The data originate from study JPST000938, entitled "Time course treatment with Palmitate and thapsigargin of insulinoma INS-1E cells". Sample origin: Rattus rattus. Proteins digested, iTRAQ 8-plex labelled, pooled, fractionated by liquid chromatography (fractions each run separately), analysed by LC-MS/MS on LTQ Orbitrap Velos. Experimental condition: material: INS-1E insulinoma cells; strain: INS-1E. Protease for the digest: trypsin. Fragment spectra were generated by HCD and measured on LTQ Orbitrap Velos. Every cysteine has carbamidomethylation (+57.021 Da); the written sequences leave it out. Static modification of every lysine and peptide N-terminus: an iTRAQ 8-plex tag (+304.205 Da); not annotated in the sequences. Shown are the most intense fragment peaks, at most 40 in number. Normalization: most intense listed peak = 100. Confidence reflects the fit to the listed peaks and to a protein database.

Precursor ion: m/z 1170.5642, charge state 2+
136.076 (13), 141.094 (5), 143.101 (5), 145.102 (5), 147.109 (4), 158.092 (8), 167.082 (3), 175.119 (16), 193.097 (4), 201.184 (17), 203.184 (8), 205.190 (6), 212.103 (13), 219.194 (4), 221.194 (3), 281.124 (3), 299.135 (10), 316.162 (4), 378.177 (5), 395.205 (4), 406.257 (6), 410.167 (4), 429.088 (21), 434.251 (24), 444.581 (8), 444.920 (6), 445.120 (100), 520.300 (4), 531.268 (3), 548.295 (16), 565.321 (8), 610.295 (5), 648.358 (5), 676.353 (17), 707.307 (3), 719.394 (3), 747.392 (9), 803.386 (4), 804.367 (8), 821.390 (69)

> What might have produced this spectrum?
ENQAFSFLYDPNSQGYR, very strong

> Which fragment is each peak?
136.076	imm. Y
158.092	y1-NH3
175.119	y1
212.103	int PN
281.124	int PNS-H2O
299.135	int PNS
378.177	y3-NH3
395.205	y3
406.257	a1
434.251	b1
520.300	a2
531.268	b2-NH3
548.295	b2
610.295	y5
648.358	a3
676.353	b3
707.307	y6-NH3
719.394	a4
747.392	b4
803.386	y7-H2O
804.367	y7-NH3
821.390	y7

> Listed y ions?
y1, y3, y5 and y7.

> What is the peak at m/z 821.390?
m/z 821.390 is labelled y7, which refers to the last 7 residues (PNSQGYR), charge 1+.

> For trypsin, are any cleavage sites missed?
None.